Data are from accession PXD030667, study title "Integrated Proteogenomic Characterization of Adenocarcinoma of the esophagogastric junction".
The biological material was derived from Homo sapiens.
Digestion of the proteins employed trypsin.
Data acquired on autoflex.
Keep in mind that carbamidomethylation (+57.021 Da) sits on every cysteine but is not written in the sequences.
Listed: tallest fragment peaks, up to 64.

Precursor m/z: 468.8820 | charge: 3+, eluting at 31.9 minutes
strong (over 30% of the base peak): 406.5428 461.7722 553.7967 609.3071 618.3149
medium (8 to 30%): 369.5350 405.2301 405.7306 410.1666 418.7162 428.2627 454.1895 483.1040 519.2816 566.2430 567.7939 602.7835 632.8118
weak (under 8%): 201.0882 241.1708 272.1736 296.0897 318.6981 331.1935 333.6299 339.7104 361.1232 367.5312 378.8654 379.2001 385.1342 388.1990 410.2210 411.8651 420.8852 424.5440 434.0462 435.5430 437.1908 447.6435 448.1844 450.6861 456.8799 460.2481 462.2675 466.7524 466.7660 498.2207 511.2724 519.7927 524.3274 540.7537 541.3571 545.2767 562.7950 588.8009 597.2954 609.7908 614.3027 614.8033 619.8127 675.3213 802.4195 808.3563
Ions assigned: 201.0882 [b_2], 272.1736 [y_2], 331.1935 [y_5-NH3++], 339.7104 [y_5++], 385.1342 [b_4-H3PO4], 405.2301 [y_6++], 461.7722 [y_7++], 483.1040 [b_4], 498.2207 [b_5-H3PO4], 519.2816 [y_8++], 524.3274 [y_4-NH3], 541.3571 [y_4], 553.7967 [y_9-H3PO4++], 602.7835 [y_9++], 618.3149 [y_10-H3PO4++]
Assignment: AES[Phospho]DIMHLRPR (near certain)
Theoretical neutral mass: 1403.6381 Da | Precursor mass error: -9.9 ppm | Explained intensity: 44% | Bond coverage: 7 of 10 | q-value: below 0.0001 | Protein: Potassium-transporting ATPase alpha chain 1 (ATP4A, P20648) | Protein positions: 838-848 | Neutral mass: 1403.624 Da | Order taken from the database: A1-E2, L8-R9, P10-R11